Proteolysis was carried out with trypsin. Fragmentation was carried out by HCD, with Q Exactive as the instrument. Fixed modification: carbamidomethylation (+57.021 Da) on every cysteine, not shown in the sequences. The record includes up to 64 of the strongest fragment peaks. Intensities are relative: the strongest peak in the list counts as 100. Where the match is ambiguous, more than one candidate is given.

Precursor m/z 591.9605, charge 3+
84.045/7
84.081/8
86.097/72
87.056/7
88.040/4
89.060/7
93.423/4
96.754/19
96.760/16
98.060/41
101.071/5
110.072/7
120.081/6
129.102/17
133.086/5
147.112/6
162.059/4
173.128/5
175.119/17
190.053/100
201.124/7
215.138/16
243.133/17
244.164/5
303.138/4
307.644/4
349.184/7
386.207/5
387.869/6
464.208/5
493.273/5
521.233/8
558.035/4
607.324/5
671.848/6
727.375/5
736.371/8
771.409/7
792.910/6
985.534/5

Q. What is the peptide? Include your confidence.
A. (+42.01)-M(+15.99)IEEEVTLTHEKTR (99%)

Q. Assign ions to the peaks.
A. 84.045: imm. E-H2O; 84.081: imm. K-NH3; 86.097: imm. L/I; 110.072: imm. H; 162.059: a(1); 173.128: int VT-CO; 175.119: y(1); 190.053: b(1); 201.124: int VT; 215.138: int TL; 243.133: int IE; 303.138: b(2); 386.207: y(6)++; 493.273: y(8)++; 607.324: y(10)++; 671.848: y(11)++; 727.375: y(12)-H2O++; 736.371: y(12)++; 771.409: y(6); 792.910: y(13)++; 985.534: y(8)

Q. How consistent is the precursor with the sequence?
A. The mass error is -1.0 ppm, as the calculated m/z is 591.9611.